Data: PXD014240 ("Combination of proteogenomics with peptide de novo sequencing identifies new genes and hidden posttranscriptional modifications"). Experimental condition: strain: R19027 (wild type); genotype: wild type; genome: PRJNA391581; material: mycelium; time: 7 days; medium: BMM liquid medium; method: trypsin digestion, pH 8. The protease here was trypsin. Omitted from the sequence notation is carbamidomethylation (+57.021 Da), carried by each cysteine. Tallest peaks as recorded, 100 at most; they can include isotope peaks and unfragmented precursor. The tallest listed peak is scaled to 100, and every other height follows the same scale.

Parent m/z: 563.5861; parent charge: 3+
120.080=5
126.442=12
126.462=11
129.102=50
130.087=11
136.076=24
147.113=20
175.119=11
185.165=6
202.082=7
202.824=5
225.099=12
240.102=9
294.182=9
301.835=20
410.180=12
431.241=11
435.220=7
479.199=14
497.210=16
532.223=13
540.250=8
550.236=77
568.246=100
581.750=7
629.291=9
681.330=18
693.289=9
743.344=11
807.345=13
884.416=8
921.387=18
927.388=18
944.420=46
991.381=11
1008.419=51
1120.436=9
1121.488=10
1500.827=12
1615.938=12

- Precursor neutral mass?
  Evaluating 3 × (m/z − 1.00728) gives 1687.736 Da.

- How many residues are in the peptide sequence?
  Length: 15 residues.

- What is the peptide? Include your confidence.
  HSNASAISNNM(ox)DHFK
P(correct): 99%

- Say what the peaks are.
  F immonium 120.08 | y1-H2O 129.10 | y1-NH3 130.09 | y1 147.11 | int SN 202.08 | b2 225.10 | b5-H2O^2 240.10 | y2 294.18 | b4 410.18 | y3 431.24 | b5-H2O 479.20 | b5 497.21 | a6 540.25 | b6-H2O 550.24 | b6 568.25 | b7 681.33 | y6-CH4SO 743.34 | y6 807.35 | y7 921.39 | y8-CH4SO 944.42 | y8-NH3 991.38 | y8 1008.42 | y9 1121.49

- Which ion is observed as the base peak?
  m/z 568.246 = b6; the first 6 residues (HSNASA), charge 1+.